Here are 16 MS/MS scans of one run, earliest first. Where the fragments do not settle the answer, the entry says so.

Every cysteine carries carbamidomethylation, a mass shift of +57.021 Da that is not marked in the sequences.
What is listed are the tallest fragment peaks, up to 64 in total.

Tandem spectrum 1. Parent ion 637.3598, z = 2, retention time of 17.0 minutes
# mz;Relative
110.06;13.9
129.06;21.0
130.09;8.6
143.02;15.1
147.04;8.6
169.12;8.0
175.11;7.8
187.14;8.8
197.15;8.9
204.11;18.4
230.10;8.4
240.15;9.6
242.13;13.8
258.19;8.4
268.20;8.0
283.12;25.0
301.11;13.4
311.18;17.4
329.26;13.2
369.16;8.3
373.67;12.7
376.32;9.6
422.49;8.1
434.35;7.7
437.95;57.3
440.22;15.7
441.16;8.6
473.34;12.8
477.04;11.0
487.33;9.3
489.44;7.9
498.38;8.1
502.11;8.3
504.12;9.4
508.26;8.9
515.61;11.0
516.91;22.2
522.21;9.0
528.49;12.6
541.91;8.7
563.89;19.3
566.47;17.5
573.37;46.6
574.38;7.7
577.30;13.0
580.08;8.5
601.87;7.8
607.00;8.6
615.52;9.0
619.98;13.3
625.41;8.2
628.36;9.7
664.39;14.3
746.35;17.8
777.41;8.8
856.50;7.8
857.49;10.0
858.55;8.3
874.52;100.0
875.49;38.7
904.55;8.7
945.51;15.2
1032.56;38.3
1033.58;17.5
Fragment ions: y(1)+ +K (147.04) | y(3)+ +HR (440.22) | y(4)+ +H (577.30) | y(5)+ +S (664.39) | y(6)+ +L (777.41) | y(7)+ +P (874.52) | y(7)++ (437.95) | y(8)+ +A (945.51) | y(8)++ (473.34) | y(9)+ +S (1032.56) | y(9)++ (516.91) | y(10)++ +V (566.47) | y(11)++ +A (601.87) | b(2)+ +AA (143.02) | b(3)+ +V (242.13) | b(4)+ +S (329.26) | y(1)-H2O+ (129.06) | y(7)-H2O+ (856.50) | y(7)-NH3+ (857.49) | b(4)-H2O+ (311.18) | a(4)+ (301.11) | prec-H2O++ (628.36) | immonium H (110.06) | y(7)+ isotope (875.49) | y(9)+ isotope (1033.58)
Match: AAVSAPLSHHRK - 99%

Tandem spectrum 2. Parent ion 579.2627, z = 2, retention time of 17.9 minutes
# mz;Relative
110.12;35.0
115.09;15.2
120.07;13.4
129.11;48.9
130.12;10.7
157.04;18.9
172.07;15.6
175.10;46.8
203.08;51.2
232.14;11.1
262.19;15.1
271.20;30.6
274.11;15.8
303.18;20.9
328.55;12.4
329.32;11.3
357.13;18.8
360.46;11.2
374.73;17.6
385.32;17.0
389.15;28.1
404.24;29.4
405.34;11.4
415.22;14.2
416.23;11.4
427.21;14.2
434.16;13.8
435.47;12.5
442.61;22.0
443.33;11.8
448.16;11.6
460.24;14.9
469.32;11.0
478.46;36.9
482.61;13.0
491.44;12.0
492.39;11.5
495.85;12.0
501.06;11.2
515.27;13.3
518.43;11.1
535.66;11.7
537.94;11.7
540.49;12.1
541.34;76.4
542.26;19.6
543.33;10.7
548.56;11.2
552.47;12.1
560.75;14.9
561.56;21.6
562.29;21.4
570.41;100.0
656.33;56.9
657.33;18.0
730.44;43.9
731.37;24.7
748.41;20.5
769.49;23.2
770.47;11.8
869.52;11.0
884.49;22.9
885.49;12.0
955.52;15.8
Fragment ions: y(2)+ +GR (232.14) | y(3)+ +A (303.18) | y(4)+ +T (404.24) | y(5)+ +H (541.34) | y(5)++ (271.20) | y(6)+ +D (656.33) | y(7)+ +I (769.49) | y(7)++ (385.32) | y(8)+ +D (884.49) | y(9)+ +A (955.52) | y(9)++ (478.46) | b(2)+ +SD (203.08) | b(3)+ +A (274.11) | b(4)+ +D (389.15) | y(1)+ or a(2)+ (175.10) | prec-H2O++ (570.41) | immonium H (110.12) | y(4)+ isotope (405.34) | y(5)+ isotope (542.26) | y(6)+ isotope (657.33) | y(7)+ isotope (770.47) | y(8)+ isotope (885.49)
Match: SDADIDHTAGR - 99%

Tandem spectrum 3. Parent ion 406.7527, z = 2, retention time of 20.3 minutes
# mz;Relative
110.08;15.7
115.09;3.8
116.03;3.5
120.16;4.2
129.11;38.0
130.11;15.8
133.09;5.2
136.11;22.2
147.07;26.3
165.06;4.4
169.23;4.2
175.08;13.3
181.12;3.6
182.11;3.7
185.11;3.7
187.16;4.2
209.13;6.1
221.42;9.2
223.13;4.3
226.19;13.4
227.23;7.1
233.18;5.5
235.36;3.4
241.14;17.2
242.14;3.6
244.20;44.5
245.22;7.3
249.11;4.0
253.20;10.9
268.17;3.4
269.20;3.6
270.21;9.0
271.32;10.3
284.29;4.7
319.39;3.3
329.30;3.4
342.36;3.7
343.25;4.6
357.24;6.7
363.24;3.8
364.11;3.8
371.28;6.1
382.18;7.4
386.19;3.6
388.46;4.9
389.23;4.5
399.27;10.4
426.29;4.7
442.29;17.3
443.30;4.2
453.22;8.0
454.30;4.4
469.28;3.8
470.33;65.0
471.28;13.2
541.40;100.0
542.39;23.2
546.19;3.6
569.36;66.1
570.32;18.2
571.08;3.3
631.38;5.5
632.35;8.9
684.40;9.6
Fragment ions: y(1)+ +R (175.08) | y(4)+ +PVV (470.33) | y(5)+ +V (569.36) | y(6)+ +D (684.40) | b(2)+ +KD (244.20) | b(3)+ +V (343.25) | b(5)++ +PV (270.21) | b(2)-H2O+ (226.19) | y(4)+ isotope (471.28) | y(5)+ isotope (570.32)
Match: KDVPVVR - 70%; another sequence or form - 30%

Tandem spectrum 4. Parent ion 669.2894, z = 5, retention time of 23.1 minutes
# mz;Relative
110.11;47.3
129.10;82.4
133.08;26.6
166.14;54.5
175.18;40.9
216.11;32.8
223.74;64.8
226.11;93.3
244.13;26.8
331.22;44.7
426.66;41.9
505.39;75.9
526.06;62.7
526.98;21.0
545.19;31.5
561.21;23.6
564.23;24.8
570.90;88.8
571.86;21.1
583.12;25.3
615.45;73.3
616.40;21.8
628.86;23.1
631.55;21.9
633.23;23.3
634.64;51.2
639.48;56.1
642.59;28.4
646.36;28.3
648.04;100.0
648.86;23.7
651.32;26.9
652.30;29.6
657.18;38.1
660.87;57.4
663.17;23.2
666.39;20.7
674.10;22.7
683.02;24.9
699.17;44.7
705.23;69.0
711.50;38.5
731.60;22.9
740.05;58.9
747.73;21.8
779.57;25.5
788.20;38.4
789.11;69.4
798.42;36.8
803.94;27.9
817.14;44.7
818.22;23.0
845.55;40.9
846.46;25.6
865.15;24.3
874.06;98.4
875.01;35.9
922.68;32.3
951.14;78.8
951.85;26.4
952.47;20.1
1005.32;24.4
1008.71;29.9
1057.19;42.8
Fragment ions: y(1)+ +R (175.18) | y(2)+ +R (331.22) | y(3)++ +D (223.74) | y(4)+ +D (561.21) | y(8)+ (952.47) | y(9)++ +G (505.39) | y(11)++ +HM (639.48) | y(12)++ +S (683.02) | y(13)++ +G (711.50) | y(14)++ +G (740.05) | y(16)++ +GP (817.14) | y(16)+++ (545.19) | y(17)++ +G (845.55) | y(17)+++ (564.23) | y(18)++ +G (874.06) | y(18)+++ (583.12) | y(19)++ +P (922.68) | y(19)+++ (615.45) | y(20)++ +G (951.14) | y(20)+++ (634.64) | y(21)++ +D (1008.71) | y(22)++ +P (1057.19) | y(22)+++ (705.23) | y(23)+++ +K (747.73) | y(25)+++ +AP (803.94) | b(2)+ +NE (244.13) | b(5)+ +CNQ (646.36) | b(8)+ +CKA (1005.32) | a(2)+ (216.11) | y(10)++ or b(16)+++ (570.90) | immonium H (110.11)
Match: NECNQCKAPKPDGPGGGPGGSHMGGNYGDDRR - 99%

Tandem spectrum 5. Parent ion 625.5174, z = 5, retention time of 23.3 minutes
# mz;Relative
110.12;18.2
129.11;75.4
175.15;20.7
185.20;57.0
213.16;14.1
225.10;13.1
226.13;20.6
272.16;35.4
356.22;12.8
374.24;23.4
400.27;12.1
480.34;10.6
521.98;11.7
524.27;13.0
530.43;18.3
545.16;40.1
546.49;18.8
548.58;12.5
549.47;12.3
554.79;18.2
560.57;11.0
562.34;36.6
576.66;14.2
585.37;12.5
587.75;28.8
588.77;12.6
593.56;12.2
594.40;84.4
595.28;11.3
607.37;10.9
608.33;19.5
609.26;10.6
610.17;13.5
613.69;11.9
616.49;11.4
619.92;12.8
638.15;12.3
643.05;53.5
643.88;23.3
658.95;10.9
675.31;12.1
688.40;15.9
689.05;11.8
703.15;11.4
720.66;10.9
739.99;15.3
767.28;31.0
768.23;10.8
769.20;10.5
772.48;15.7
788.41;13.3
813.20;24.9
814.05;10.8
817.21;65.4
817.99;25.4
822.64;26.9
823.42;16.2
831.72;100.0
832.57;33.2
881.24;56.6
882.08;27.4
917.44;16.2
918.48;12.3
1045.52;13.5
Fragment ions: y(1)+ +R (175.15) | y(2)+ +P (272.16) | y(11)++ (594.40) | y(12)++ +P (643.05) | y(16)++ (817.21) | y(18)++ +GA (881.24) | b(4)+ (374.24) | b(7)+ +PGG (585.37) | b(3)-H2O+ (225.10) | b(3)-NH3+ (226.13) | b(4)-H2O+ (356.22) | y(10)++ or b(19)+++ (530.43) | y(24)+++ or y(14)++ (739.99) | immonium H (110.12)
Match: GGKMPGGPKPGGGPGMGAPGGHPKPPHRGGGEPR - 90%

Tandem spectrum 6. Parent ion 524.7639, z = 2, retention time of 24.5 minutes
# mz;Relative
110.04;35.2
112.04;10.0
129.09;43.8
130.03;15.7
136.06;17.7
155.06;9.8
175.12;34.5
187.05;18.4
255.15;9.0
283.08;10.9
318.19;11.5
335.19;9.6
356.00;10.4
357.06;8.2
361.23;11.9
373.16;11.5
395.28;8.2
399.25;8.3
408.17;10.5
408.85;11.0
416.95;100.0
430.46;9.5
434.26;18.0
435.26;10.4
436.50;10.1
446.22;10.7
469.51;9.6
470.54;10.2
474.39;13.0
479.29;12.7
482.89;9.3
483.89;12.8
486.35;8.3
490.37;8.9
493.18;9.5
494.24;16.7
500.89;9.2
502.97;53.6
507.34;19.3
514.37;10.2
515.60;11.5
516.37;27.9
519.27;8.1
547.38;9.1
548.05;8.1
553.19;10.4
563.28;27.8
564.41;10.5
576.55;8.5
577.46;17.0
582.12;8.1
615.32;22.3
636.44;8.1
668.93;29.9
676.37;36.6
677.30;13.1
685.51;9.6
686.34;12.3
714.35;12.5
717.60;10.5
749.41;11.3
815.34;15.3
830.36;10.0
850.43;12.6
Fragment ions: y(1)+ +R (175.12) | y(2)+ +C (335.19) | y(3)+ +V (434.26) | y(4)+ +E (563.28) | y(5)+ +L (676.37) | y(6)++ +R (416.95) | y(7)++ +D (474.39) | b(3)+ +TDR (373.16) | b(4)+ +L (486.35) | b(5)+ +E (615.32) | b(6)+ +V (714.35) | y(4)+ isotope (564.41) | y(5)+ isotope (677.30)
Match: TDRLEVCR - 98%

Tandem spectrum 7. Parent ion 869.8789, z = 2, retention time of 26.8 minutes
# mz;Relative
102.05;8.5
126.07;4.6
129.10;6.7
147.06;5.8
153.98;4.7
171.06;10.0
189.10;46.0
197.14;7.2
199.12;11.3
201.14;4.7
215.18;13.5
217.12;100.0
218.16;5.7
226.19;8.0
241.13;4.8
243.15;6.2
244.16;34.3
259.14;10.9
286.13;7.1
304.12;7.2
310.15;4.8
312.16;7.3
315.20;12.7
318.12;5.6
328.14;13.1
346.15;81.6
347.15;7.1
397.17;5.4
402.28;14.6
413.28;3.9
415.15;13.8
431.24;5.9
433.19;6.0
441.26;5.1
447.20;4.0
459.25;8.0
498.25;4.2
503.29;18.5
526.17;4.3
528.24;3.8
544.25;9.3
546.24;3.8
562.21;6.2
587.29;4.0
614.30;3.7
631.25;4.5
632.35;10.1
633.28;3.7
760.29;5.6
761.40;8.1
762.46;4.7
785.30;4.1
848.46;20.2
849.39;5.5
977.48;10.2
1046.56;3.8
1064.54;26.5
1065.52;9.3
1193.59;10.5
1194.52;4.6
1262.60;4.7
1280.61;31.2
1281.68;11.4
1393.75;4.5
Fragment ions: y(1)+ +K (147.06) | y(2)+ +P (244.16) | y(3)+ +A (315.20) | y(4)+ +S (402.28) | y(5)+ +T (503.29) | y(6)+ +E (632.35) | y(7)+ +E (761.40) | y(8)+ +S (848.46) | y(9)+ +E (977.48) | y(10)+ +S (1064.54) | y(11)+ +E (1193.59) | y(12)+ +S (1280.61) | y(13)+ +I (1393.75) | b(2)+ +SE (217.12) | b(3)+ +E (346.15) | b(4)+ +I (459.25) | b(5)+ +S (546.24) | y(1)-H2O+ (129.10) | y(2)-H2O+ (226.19) | y(6)-H2O+ (614.30) | y(10)-H2O+ (1046.56) | y(12)-H2O+ (1262.60) | b(2)-H2O+ (199.12) | b(3)-H2O+ (328.14) | b(4)-H2O+ (441.26) | b(5)-H2O+ (528.24) | a(2)+ (189.10) | a(3)+ (318.12) | a(4)+ (431.24) | y(6)+ isotope (633.28) | y(8)+ isotope (849.39) | y(10)+ isotope (1065.52) | y(11)+ isotope (1194.52) | y(12)+ isotope (1281.68)
Match: SEEISESESEETSAPK - 99%

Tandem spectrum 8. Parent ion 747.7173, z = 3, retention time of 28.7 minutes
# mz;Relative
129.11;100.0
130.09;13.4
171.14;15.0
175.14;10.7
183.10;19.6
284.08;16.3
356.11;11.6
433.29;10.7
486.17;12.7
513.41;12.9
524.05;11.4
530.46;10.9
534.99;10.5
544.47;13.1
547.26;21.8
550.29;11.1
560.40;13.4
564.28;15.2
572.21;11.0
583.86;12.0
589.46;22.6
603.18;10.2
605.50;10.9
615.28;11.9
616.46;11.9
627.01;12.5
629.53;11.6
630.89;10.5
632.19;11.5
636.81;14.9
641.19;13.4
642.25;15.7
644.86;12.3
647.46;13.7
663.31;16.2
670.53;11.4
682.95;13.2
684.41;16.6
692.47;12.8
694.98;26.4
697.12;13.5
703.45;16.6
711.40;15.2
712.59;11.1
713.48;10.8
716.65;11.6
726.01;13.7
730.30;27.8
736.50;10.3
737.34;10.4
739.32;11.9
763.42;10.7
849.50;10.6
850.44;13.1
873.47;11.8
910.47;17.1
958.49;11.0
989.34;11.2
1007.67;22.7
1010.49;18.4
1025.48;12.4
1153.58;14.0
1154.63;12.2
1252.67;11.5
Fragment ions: none made
Match: unidentified

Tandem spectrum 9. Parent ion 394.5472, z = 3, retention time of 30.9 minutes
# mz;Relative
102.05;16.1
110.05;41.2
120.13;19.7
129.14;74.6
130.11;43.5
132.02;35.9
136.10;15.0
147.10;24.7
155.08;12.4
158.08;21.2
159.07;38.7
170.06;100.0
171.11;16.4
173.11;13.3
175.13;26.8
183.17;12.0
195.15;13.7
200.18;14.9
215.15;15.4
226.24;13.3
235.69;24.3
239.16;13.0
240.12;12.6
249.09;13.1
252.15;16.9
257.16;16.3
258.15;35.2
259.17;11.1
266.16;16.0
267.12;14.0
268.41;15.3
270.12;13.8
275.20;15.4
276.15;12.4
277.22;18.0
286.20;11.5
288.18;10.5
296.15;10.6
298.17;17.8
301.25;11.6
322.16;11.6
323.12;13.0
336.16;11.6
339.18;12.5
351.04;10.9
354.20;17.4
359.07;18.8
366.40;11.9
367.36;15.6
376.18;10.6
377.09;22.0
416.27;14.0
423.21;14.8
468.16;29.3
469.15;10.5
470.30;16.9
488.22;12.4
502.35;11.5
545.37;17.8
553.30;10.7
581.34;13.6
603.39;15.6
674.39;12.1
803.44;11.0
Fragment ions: y(1)+ +K (147.10) | y(2)+ +Q (275.20) | y(4)+ +NI (502.35) | y(5)++ +V (301.25) | b(3)+ +SEH (354.20) | b(4)+ +N (468.16) | b(5)+ +L (581.34) | y(1)-H2O+ (129.14) | y(2)-H2O+ (257.16) | y(2)-NH3+ (258.15) | b(3)-H2O+ (336.16) | immonium H (110.05) | b(4)+ isotope (469.15)
Match: SEHNLVNIQK - 90%

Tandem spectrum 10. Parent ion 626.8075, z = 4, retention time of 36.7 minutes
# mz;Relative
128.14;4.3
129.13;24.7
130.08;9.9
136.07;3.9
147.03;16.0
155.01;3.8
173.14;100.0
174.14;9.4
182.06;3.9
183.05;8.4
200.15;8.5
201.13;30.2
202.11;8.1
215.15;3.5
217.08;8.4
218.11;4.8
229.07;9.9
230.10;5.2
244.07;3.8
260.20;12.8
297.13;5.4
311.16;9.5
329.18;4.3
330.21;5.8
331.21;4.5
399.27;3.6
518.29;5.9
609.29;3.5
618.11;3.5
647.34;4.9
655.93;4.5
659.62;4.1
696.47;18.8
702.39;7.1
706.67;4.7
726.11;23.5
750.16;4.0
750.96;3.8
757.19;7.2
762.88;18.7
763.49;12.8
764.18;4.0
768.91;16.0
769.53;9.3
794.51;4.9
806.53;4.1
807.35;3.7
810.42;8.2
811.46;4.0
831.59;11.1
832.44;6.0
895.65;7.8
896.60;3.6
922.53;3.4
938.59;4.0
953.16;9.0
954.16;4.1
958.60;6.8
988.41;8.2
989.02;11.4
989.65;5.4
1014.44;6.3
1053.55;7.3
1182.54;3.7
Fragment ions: none made
Match: no confident match

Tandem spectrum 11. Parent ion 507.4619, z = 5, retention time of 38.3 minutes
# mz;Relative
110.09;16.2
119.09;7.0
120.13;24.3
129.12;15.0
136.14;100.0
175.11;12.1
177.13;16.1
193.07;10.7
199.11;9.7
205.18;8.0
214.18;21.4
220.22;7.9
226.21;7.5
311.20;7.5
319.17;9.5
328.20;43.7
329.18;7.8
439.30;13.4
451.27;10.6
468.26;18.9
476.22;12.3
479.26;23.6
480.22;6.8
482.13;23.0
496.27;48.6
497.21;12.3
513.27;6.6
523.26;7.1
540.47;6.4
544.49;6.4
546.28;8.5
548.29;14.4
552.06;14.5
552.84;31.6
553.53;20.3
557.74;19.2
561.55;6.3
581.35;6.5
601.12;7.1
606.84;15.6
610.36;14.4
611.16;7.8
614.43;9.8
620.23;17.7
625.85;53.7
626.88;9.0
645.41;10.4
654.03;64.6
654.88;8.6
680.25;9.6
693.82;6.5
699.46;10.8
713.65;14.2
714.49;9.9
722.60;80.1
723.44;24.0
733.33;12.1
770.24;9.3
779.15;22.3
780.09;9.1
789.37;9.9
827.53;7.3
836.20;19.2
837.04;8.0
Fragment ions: y(1)+ +R (175.11) | y(3)+ +YI (451.27) | y(3)++ (226.21) | y(6)+ +PGQ (733.33) | y(9)++ +KSR (552.84) | y(10)++ +D (610.36) | y(11)++ +S (654.03) | y(12)++ +H (722.60) | y(12)+++ (482.13) | y(13)++ +L (779.15) | y(14)++ +N (836.20) | y(15)+++ +F (606.84) | y(16)+++ +G (625.85) | y(17)+++ +Y (680.25) | b(2)+ +RG (214.18) | b(3)+ +P (311.20) | b(4)+ +Q (439.30) | b(4)++ (220.22) | b(5)+ +G (496.27) | b(11)++ (614.43) | b(5)-NH3+ (479.26) | a(1)+ (129.12) | immonium H (110.09) | immonium F (120.13) | immonium Y (136.14) | b(5)-NH3+ isotope (480.22) | b(5)+ isotope (497.21)
Match: RGPQGYGFNLHSDKSRPGQYIR - 99%

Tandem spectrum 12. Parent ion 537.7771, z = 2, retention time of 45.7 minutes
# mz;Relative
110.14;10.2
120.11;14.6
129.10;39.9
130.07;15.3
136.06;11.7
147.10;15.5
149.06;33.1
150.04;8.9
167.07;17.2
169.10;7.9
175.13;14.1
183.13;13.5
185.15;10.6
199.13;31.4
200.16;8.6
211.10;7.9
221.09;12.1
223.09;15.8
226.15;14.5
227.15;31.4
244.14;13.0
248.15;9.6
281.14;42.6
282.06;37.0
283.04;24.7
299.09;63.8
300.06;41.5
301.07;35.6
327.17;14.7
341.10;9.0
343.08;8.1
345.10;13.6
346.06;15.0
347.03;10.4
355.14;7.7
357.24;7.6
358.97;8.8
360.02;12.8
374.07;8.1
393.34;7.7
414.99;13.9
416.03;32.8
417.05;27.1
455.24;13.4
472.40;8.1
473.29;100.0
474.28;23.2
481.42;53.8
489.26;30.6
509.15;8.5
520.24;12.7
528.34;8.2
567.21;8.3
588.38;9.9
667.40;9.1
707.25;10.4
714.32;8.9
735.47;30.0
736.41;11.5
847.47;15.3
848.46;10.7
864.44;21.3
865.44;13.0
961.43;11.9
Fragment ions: none made
Match: not identified

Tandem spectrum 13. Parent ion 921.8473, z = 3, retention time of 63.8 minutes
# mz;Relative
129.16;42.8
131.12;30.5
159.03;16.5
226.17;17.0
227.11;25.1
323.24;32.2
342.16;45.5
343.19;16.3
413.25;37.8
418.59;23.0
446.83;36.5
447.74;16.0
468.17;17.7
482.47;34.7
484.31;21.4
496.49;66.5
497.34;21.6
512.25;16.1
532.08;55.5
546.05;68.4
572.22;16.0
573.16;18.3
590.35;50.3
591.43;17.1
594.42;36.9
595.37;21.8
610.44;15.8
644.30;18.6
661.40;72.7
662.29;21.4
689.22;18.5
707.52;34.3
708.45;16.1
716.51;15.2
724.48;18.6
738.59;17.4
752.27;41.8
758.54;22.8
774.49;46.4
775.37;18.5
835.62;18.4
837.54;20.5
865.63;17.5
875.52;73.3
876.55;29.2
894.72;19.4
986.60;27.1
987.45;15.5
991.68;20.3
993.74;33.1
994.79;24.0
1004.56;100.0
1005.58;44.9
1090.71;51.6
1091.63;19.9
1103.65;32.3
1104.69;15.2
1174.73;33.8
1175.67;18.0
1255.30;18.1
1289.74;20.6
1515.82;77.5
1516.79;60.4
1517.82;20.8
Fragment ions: y(6)+ (590.35) | y(7)+ +A (661.40) | y(8)+ +L (774.49) | y(9)+ +T (875.52) | y(10)+ +E (1004.56) | y(11)+ +V (1103.65) | y(12)+ +A (1174.73) | y(13)+ +D (1289.74) | y(15)+ +PE (1515.82) | y(15)++ (758.54) | b(2)+ +SA (159.03) | b(6)+ (594.42) | b(9)+ +ASL (865.63) | b(10)+ +K (993.74) | y(7)-NH3+ (644.30) | a(2)+ (131.12) | a(8)+ or y(22)+++ (724.48) | y(10)-H2O+ or b(20)-H2O++ (986.60) | y(6)+ isotope (591.43) | y(7)+ isotope (662.29) | y(8)+ isotope (775.37) | y(9)+ isotope (876.55) | b(10)+ isotope (994.79) | y(10)+ isotope (1005.58) | y(11)+ isotope (1104.69) | y(12)+ isotope (1175.67) | y(15)+ isotope (1516.79)
Match: SAPPKLASLKGVVPEDAVETLAGSLGTR - 99%

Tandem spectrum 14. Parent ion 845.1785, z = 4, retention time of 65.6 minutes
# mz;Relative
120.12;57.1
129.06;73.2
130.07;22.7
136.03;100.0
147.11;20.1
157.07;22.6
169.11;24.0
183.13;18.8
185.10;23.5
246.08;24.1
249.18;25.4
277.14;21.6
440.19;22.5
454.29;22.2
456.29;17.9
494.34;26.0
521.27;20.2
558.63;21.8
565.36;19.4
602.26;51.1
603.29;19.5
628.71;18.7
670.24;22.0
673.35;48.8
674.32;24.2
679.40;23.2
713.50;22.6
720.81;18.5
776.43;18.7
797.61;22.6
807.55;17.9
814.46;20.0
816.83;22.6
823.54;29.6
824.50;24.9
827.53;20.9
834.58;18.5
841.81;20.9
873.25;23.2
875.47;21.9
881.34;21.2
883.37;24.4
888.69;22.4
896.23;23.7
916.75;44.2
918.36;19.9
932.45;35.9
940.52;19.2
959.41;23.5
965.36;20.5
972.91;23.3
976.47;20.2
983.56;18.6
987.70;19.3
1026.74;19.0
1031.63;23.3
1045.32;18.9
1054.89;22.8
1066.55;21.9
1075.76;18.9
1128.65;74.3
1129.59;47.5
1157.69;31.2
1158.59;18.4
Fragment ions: y(1)+ +K (147.11) | y(2)+ +V (246.08) | y(5)+ +PCV (602.26) | y(6)+ +A (673.35) | y(8)+ +SD (875.47) | y(9)+ +G (932.45) | y(10)+ +V (1031.63) | y(11)+ +P (1128.65) | y(16)++ (823.54) | y(18)++ +AD (916.75) | y(19)++ +L (972.91) | y(20)++ +Y (1054.89) | b(5)+ (494.34) | b(7)+ +GQ (679.40) | b(10)+ +GGF (940.52) | b(12)+ +GC (1157.69) | y(1)-H2O+ (129.06) | b(9)-NH3+ (776.43) | immonium F (120.12) | immonium Y (136.03) | y(5)+ isotope (603.29) | y(6)+ isotope (674.32) | y(11)+ isotope (1129.59) | b(12)+ isotope (1158.59)
Match: LGLPIGQGGFGCIYLADTNSSKPVGSDAPCVVK - 99%

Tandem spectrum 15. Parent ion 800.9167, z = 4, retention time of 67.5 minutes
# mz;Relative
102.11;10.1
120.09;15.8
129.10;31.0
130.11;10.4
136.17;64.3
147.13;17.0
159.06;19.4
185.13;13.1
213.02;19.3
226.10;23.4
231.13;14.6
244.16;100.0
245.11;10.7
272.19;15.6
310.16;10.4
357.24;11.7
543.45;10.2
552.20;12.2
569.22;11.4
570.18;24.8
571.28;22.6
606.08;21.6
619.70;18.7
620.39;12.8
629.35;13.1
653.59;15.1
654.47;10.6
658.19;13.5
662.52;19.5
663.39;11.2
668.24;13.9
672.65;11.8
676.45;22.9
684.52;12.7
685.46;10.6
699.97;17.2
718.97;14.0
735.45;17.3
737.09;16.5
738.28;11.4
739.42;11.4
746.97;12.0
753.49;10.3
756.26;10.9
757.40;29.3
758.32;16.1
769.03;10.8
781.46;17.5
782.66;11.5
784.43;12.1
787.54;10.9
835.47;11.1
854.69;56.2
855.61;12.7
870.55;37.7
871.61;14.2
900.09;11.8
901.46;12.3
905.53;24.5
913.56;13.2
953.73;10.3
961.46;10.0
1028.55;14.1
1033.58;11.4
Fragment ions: y(1)+ +K (147.13) | y(2)+ +P (244.16) | y(3)+ +I (357.24) | y(9)+ (1028.55) | y(15)++ (854.69) | b(4)+ (543.45) | b(5)+ +D (658.19) | b(7)+ +VL (870.55) | b(8)+ +Y (1033.58) | y(1)-H2O+ (129.10) | b(6)-H2O+ (739.42) | a(2)+ or b(4)++ (272.19) | b(6)+ or y(13)++ (757.40) | immonium Y (136.17) | immonium W (159.06) | b(7)+ isotope (871.61)
Match: WLKDDVLYETETPPDLEKGVCELLIPK - 90%

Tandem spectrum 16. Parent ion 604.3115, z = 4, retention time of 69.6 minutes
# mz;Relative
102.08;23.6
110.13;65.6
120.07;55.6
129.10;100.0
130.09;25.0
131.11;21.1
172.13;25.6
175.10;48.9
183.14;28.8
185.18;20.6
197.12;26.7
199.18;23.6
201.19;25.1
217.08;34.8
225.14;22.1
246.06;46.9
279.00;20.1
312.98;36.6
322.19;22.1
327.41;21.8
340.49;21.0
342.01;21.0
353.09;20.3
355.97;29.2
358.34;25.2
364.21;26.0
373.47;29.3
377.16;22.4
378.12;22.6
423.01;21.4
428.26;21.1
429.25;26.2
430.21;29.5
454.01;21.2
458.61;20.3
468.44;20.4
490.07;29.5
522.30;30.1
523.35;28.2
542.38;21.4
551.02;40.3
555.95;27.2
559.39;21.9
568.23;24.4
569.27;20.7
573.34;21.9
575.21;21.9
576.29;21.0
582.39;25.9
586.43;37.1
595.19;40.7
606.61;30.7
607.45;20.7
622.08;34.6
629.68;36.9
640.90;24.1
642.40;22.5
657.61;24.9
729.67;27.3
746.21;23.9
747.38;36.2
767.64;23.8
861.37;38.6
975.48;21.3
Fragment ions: none made
Match: no peptide assigned

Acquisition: The analysed material came from Mus musculus. The study asks how the C-terminal domain of the transcriptional coactivator PGC-1α binds RNA and assembles protein complexes in muscle cells. Recombinant His-tagged PGC-1α CTD was used to pull down interacting proteins from C2C12 myotube nuclear extracts, with or without RNase treatment, against no-bait controls; TMT proteomics was also performed. Protease: trypsin. Fragment m/z values are accurate only to about 0.5.